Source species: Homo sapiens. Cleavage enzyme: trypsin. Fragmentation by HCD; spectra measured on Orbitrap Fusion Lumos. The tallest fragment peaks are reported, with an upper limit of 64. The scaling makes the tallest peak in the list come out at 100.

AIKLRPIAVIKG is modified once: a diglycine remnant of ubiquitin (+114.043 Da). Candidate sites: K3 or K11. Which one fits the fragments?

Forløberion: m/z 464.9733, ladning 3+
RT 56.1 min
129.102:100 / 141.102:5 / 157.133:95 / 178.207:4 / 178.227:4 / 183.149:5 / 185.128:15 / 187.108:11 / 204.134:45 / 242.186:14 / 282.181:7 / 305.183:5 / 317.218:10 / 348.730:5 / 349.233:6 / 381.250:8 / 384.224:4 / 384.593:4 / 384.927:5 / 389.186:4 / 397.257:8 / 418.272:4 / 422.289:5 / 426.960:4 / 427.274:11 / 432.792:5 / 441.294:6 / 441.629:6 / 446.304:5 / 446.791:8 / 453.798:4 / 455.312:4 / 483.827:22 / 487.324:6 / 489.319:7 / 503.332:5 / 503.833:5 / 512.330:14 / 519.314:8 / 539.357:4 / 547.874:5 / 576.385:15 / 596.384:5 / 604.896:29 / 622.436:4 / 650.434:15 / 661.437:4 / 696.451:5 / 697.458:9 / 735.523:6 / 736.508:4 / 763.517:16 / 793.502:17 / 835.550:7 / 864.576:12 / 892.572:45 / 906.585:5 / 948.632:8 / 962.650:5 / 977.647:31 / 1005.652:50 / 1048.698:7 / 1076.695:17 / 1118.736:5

K3, not K11, is consistent with y2 at 204.134, y9++ at 483.827 and b9 at 1076.695. K3 is the site: AIK[GG]LRPIAVIKG.

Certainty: high, 99%
Identified fragments:
ion	m/z
a2	157.133
b2	185.128
y2-NH3	187.108
y2	204.134
internal IK	242.186
internal PIA	282.181
y3	317.218
b5++	348.730
y7++	349.233
internal PIAV	381.250
b6++	397.257
y11+++	441.294
y11+++ iso1	441.629
b7++	453.798
y9++	483.827
y5	487.324
b8++	489.319
internal K[GG]LR	512.330
y10-NH3++	596.384
y10++	604.896
b11-H2O++	650.434
y11++	661.437
b5	696.451
y7	697.458
b6	793.502
b7	906.585
a9	1048.698
b9	1076.695